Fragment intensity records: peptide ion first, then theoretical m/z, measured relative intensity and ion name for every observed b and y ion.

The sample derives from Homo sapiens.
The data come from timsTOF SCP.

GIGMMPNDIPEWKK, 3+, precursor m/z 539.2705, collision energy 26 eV
275.208:0.48 (y2)
344.195:0.60 (y5 2+)
461.287:0.20 (y3)
490.215:0.39 (b5)
515.272:0.38 (y8 2+)
563.798:1.00 (y9 2+)
590.330:0.18 (y4)
629.318:0.60 (y10 2+)
687.382:0.53 (y5)
723.349:0.38 (y12 2+)
800.466:0.15 (y6)
915.493:0.24 (y7)
1029.536:0.34 (y8)
1126.589:0.17 (y9)

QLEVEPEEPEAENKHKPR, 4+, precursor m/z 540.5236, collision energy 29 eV
242.150:0.06 (b2)
272.172:0.40 (y2)
371.193:0.53 (b3)
390.235:0.61 (y6 2+)
400.267:0.49 (y3)
470.261:0.31 (b4)
490.275:0.42 (y8 2+)
537.326:1.00 (y4)
554.797:0.46 (y9 2+)
599.304:0.42 (b5)
603.323:0.82 (y10 2+)
665.421:0.35 (y5)
667.844:0.46 (y11 2+)
696.356:0.44 (b6)
732.365:0.49 (y12 2+)
779.464:0.06 (y6)
780.892:0.05 (y13 2+)
825.399:0.06 (b7)
908.506:0.25 (y7)
954.441:0.18 (b8)
979.543:0.30 (y8)
1108.586:0.15 (y9)
1205.639:0.10 (y10)

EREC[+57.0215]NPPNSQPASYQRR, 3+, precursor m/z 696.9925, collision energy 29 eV
439.236:0.87 (y7 2+)
542.727:0.89 (b9 2+)
652.329:1.00 (y11 2+)
689.267:0.31 (b5)
700.855:0.89 (y12 2+)
734.318:0.92 (b13 2+)
780.411:0.67 (y6)
837.892:0.43 (y14 2+)
902.413:0.97 (y15 2+)

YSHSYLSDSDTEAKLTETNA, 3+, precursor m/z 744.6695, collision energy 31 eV
388.162:0.88 (b3)
434.188:0.45 (y4)
475.194:0.43 (b4)
477.204:0.58 (b8 2+)
520.720:0.62 (b9 2+)
535.236:0.22 (y5)
539.275:0.67 (y10 2+)
578.233:0.83 (b10 2+)
628.757:1.00 (b11 2+)
638.257:0.50 (b5)
693.278:0.48 (b12 2+)
728.797:0.17 (b13 2+)
751.341:0.21 (b6)
776.415:0.34 (y7)
792.844:0.08 (b14 2+)
838.373:0.23 (b7)
847.452:0.77 (y8)
849.386:0.51 (b15 2+)
899.910:0.63 (b16 2+)
953.400:0.33 (b8)
964.431:0.35 (b17 2+)
1014.955:0.22 (b18 2+)
1071.977:0.60 (b19 2+)
1155.459:0.28 (b10)
1192.569:0.25 (y11)
1256.507:0.38 (b11)

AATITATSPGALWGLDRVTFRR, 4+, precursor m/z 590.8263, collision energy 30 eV
244.129:1.00 (b3)
417.756:0.58 (y6 2+)
560.323:0.65 (y9 2+)
653.362:0.59 (y10 2+)
678.405:0.25 (y5)
709.904:0.66 (y11 2+)
745.423:0.37 (y12 2+)
773.934:0.70 (y13 2+)
822.460:0.64 (y14 2+)
834.506:0.48 (y6)
916.500:0.52 (y16 2+)
1015.539:0.28 (b20 2+)

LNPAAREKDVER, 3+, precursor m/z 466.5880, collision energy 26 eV
396.224:0.31 (b4)
403.230:0.78 (y3)
466.251:0.41 (y7 2+)
501.770:0.22 (y8 2+)
518.257:0.42 (y4)
537.289:0.28 (y9 2+)
585.815:1.00 (y10 2+)
642.836:0.31 (y11 2+)
646.352:0.49 (y5)
775.394:0.35 (y6)